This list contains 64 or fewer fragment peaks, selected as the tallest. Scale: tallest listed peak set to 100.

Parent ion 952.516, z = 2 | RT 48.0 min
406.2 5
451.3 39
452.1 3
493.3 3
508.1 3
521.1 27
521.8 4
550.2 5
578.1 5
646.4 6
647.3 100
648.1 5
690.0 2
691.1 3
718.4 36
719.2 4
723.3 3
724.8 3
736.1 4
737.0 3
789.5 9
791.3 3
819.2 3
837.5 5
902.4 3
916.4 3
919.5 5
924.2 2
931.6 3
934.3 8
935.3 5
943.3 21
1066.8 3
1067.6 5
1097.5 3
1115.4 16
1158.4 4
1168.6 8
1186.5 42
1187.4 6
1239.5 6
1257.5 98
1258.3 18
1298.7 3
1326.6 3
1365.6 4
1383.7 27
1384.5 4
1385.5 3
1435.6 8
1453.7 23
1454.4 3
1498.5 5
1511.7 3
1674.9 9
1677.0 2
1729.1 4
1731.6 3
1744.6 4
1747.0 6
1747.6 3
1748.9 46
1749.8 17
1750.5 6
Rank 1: (+304.21)-TDGGTTDYAAPVK(+304.21) (near certain, 99%)
Calculated mass: 1903.0184 Da | Bond coverage: 9 of 12 | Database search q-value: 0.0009 | Source protein: Immunoglobulin heavy variable 3-15 (IGHV3-15, A0A0B4J1V0) | Species: Homo sapiens | Measured neutral mass: 1903.017 Da | Stretches of unproven order: G4-T5, D7-Y8, P11-V12
Fragment annotation:
406.2	b1
451.3	y1
452.1	y1 M+1
493.3	a2
521.1	b2
578.1	b3
647.3	y3
718.4	y4
789.5	y5
837.5	b6
934.3	b7-18
935.3	b7-18 M+1
943.3	parent-18^2
1067.6	y7
1097.5	b8-18
1115.4	b8
1168.6	y8
1186.5	b9
1187.4	b9 M+1
1239.5	b10-18
1257.5	b10
1258.3	b10 M+1
1365.6	y11-18
1383.7	y11
1384.5	y11 M+1
1435.6	b12-18
1453.7	b12

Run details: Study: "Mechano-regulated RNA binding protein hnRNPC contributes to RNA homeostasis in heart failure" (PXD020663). The sample originates from Homo sapiens. For digestion, trypsin was used. Tandem mass spectra were obtained on Orbitrap Fusion Lumos by means of CID fragmentation. Expect fragment mass errors of up to 0.5 m/z.